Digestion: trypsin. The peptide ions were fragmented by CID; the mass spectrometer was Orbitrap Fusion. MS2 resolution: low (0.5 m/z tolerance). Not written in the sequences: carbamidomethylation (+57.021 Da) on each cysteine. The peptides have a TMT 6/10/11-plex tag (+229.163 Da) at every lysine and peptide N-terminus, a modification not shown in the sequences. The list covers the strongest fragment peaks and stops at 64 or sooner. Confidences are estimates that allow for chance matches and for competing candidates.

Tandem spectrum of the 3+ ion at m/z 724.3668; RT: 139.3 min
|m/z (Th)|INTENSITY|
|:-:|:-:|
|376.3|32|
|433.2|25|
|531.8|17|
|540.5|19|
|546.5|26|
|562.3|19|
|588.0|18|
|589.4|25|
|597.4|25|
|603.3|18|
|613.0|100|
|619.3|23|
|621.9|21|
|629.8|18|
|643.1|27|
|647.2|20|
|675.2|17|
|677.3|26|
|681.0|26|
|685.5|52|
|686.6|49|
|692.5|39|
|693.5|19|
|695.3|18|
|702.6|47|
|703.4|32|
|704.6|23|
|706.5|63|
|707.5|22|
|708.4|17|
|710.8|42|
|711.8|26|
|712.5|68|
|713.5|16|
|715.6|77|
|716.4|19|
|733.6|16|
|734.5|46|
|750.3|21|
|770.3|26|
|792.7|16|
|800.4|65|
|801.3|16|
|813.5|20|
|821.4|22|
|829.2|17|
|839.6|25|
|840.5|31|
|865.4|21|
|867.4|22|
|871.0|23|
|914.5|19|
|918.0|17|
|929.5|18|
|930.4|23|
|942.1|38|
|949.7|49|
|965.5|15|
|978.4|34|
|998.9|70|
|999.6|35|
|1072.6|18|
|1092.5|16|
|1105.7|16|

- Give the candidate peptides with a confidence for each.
  IYIDPFTYEDPNEAVR - 99%

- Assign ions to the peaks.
  685.5 [y(6)] | 800.4 [y(7)] | 929.5 [y(8)] | 1092.5 [y(9)] | 597.4 [y(10)²⁺] | 619.3 [b(3)] | 734.5 [b(4)] | 978.4 [b(6)] | 621.9 [b(8)²⁺] | 792.7 [b(11)²⁺] | 949.7 [b(14)²⁺] | 998.9 [b(15)²⁺] | 813.5 [b(5)-H2O] | 613.0 [b(8)-H2O²⁺] | 840.5 [b(12)-H2O²⁺] | 801.3 [y(7) iso1]